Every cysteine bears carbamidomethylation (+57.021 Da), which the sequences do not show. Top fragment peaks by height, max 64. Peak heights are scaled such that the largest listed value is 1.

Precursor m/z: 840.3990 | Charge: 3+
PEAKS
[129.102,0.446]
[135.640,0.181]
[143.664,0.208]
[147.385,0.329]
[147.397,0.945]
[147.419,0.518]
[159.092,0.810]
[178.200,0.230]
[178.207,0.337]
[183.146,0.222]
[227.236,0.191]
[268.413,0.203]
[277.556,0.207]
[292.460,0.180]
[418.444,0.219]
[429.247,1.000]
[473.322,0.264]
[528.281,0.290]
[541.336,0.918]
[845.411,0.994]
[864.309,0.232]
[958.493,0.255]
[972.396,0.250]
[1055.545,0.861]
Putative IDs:
- TSWNM[Oxidation]TENKVEQPLSNQSPANK 0.60
Measured neutral mass: 2518.175 Da
Marked peaks:
129.10  y1-H2O
159.09  imm. W
429.25  y4
528.28  y10++
845.41  y8
958.49  y9
1055.55  y10

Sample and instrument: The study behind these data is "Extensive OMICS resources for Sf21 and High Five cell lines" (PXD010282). The study covers Spodoptera frugiperda and Trichoplusia ni. Proteolysis: trypsin. Fragment peaks have been charge-reduced to 1+ wherever their charge could be determined.